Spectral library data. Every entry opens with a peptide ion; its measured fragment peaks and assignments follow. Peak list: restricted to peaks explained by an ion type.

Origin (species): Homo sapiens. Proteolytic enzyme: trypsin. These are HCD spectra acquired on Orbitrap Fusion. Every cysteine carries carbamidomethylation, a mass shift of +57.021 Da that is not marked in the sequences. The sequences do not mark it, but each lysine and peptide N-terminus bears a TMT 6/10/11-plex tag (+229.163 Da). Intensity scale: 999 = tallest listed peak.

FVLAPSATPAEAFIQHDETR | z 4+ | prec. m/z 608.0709
1413.658(77) "y12" / 1316.615(72) "y11" / 1245.578(117) "y10" / 1116.544(137) "y9" / 1045.504(152) "y8" / 898.434(170) "y7"
785.347(189) "y6" / 707.336(104) "y12^2" / 660.426(593) "b4" / 657.293(161) "y5" / 589.389(595) "b3" / 520.236(105) "y4"
476.304(380) "b2" / 405.209(84) "y3" / 369.174(100) "internal PAEA" / 298.139(159) "internal PAE" / 276.164(141) "y2" / 230.169(999) "cleaved tag"
175.118(322) "y1" / 120.080(814) "imm F"
Reliability: 0.99

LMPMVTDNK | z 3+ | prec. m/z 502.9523
801.455(69) "b5" / 706.391(222) "y4" / 702.383(449) "b4" / 674.391(220) "a4" / 605.344(257) "y3" / 490.318(390) "y2"
474.293(836) "b2" / 473.296(107) "y2-NH3" / 376.274(649) "y1" / 343.253(445) "b1" / 315.258(72) "a1" / 230.169(999) "cleaved tag"
Reliability: 0.99

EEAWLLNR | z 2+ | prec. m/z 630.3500
901.487(85) "y7" / 858.454(176) "b5" / 772.442(133) "y6" / 745.372(332) "b4" / 701.402(124) "y5" / 559.290(194) "b3"
515.333(60) "y4" / 488.255(110) "b2" / 359.213(81) "b1" / 331.217(69) "a1" / 272.135(85) "y2-NH3" / 230.170(999) "cleaved tag"
175.118(442) "y1" / 159.091(230) "imm W" / 158.091(82) "y1-NH3"
Reliability: 0.99

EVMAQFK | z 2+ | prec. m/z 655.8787
952.534(57) "y6" / 853.476(91) "y5" / 788.414(122) "b5" / 722.439(55) "y4" / 660.353(90) "b4" / 651.400(68) "y3"
589.320(164) "b3" / 523.340(75) "y2" / 458.279(175) "b2" / 430.286(51) "a2" / 376.275(378) "y1" / 359.211(213) "b1"
331.214(109) "a1" / 230.169(999) "cleaved tag" / 120.080(122) "imm F"
Reliability: 0.99